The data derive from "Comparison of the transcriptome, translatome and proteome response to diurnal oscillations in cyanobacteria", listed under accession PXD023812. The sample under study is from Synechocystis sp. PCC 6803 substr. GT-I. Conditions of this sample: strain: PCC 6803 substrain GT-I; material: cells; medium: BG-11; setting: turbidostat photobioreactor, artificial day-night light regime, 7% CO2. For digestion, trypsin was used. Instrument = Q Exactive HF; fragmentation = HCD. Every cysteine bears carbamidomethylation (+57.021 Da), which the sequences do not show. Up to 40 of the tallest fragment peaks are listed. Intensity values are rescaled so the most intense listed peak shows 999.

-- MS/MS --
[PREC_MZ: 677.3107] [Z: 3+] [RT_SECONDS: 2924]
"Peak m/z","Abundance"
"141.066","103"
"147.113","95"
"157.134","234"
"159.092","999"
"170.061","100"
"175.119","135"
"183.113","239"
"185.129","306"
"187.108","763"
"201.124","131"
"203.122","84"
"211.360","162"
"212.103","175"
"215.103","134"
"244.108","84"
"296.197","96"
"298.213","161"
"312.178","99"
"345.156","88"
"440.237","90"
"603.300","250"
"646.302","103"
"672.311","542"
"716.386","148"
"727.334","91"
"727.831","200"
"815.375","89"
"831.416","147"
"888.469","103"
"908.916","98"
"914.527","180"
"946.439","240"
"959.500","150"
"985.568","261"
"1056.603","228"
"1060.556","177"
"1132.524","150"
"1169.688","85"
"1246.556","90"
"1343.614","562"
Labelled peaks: W immonium 159.092; a2 187.108; y10 1343.614; y10++ 672.311; y4 603.300; y7 946.439; y11-NH3++ 727.831; internal PN 212.103; y8 1132.524; y5 716.386; y6 831.416; y1 175.119; b2 215.103; y2 312.178; y11-H2O++ 727.334; y3 440.237; y9 1246.556; y13++ 815.375; internal WGT 345.156; internal WG 244.108
Assignment: DVWGTQPNWDDIYQHR
Probability: 99%
Also possible: none
Formula: C91H124N26O28
Calculated monoisotopic mass: 2028.9078 Da
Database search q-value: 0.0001
Measured neutral mass: 2028.910 Da
Order not shown by the fragments: D1-V2, G4-Q6